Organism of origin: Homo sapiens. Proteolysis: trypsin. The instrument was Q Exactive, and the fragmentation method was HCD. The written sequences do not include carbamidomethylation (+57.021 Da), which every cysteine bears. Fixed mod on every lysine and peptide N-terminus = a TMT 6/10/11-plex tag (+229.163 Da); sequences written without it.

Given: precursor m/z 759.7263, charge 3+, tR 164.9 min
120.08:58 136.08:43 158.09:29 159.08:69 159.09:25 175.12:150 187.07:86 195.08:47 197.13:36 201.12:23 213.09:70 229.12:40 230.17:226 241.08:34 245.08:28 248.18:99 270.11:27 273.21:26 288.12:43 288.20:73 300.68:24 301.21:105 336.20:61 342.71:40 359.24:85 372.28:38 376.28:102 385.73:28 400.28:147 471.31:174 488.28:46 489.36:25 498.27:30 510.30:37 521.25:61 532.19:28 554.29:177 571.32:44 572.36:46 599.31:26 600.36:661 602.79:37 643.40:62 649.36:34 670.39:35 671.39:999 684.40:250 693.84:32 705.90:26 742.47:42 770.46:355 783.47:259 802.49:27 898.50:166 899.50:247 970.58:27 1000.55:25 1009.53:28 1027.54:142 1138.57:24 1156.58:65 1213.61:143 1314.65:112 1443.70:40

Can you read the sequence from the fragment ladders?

The precursor ion at m/z 759.7263 carries charge 3+, so its neutral mass is 2276.157 Da.

y series (read from the C-terminus; start 19.018, water plus a proton):
y1 175.12: +156.10 = R
y2 288.20: +113.08 = L/I
y3 359.24: +71.04 = A
y4 488.28: +129.04 = E
Remaining mass between the last y ion and MH+: 1788.88 = a stretch that the mass alone does not identify

The b series goes from the N-terminus, and its starting value is a proton (1.007):
b1 301.21: +300.20 = A with the terminal +229.16
b2 400.28: +99.07 = V
b3 471.31: +71.03 = A
b4 600.36: +129.05 = E
b5 671.39: +71.03 = A
b6 770.46: +99.07 = V
b7 899.50: +129.04 = E
b8 1000.55: +101.05 = T

Joining the ladders at b 1000.55 and y 488.28: 789.34 = a stretch that the mass alone does not identify

These singly charged ions give only part of the sequence: AVAEAVET[789.34]EALR. L is written for L/I.

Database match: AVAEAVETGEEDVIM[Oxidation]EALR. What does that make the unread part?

GEEDVIM[Oxidation] weighs 789.321, for the gap of 789.34.
The whole peptide comes to 2276.141 Da, against 2276.157 measured.

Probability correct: 90%
Interpreted peaks:
- y(1)-NH3, 158.09
- int. TG, 159.08
- y(1), 175.12
- int. GE, 187.07
- int. VE-CO, 201.12
- int. VE, 229.12
- cleaved tag, 230.17
- int. ED, 245.08
- int. ETG-H2O, 270.11
- a(1), 273.21
- int. ETG, 288.12
- y(2), 288.20
- b(1), 301.21
- y(3), 359.24
- a(2), 372.28
- b(2), 400.28
- b(3), 471.31
- y(4), 488.28
- y(5)-CH4SO, 571.32
- a(4), 572.36
- b(4), 600.36
- a(5), 643.40
- b(5), 671.39
- y(6)-CH4SO, 684.40
- a(6), 742.47
- b(6), 770.46
- y(7)-CH4SO, 783.47
- y(8)-CH4SO, 898.50
- b(7), 899.50
- b(8), 1000.55
- y(9)-CH4SO, 1027.54
- y(10)-CH4SO, 1156.58
- y(11)-CH4SO, 1213.61
- y(12)-CH4SO, 1314.65
- y(13)-CH4SO, 1443.70